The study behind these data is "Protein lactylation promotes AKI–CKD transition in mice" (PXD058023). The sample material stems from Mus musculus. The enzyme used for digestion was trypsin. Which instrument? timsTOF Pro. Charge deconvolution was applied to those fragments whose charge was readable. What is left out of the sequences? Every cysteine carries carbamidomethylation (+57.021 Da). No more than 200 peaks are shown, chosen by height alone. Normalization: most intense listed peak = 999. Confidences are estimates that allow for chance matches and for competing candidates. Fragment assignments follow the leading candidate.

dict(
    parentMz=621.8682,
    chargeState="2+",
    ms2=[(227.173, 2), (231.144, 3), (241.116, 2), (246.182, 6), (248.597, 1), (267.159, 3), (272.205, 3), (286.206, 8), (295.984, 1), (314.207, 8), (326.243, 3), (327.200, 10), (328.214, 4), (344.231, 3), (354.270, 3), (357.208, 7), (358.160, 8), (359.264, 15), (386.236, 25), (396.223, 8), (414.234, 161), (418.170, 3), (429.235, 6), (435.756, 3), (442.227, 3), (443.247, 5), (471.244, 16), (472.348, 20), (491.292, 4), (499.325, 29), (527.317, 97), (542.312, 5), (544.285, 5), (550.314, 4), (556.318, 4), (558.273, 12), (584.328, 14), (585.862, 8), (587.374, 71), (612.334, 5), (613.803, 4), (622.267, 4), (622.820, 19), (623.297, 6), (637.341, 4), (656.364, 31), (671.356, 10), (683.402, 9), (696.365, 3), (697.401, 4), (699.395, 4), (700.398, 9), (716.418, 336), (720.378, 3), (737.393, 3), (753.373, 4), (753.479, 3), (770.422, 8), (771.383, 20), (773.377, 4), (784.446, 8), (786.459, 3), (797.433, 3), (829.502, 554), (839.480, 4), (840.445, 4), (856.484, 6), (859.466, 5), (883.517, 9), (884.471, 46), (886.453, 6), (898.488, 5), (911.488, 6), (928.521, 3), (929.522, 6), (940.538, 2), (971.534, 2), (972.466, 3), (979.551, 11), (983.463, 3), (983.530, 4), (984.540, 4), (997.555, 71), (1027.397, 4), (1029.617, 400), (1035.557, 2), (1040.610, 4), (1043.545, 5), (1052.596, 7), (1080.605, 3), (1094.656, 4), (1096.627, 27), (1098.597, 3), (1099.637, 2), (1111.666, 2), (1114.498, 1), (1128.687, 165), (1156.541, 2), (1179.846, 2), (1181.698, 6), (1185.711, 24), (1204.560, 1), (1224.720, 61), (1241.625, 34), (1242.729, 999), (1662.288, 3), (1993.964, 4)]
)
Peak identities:
246.18: y2
359.26: y3
472.35: y4
587.37: y5
716.42: y6
829.50: y7
1029.62: y8
1128.69: y9
1185.71: y10
414.23: b4
527.32: b5
656.36: b6
771.38: b7
884.47: b8
997.56: b9
1096.63: b10
699.40: y6-NH3
1111.67: y9-NH3
396.22: b4-H2O
753.37: b7-H2O
979.55: b9-H2O
386.24: a4
499.33: a5
1242.73: precursor
227.17: int LI
314.21: int K[Lactyl]L
326.24: int LIV
358.16: int LED
443.25: int K[Lactyl]LE
471.24: int LEDL
558.27: int K[Lactyl]LED
Peptide matches: {"GGVK[Lactyl]LEDLIVK": "very likely"}
Mods: lactylation on K4 | Precursor mass error: -1.0 ppm | Share of listed intensity explained: 88% | Bond coverage: 10 of 10 | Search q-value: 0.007 | Source protein: Acetyl-CoA acetyltransferase, mitochondrial (Acat1, Q8QZT1) | Position in protein: 168-178 | Species: Mus musculus | Specificity: one end was not made by the enzyme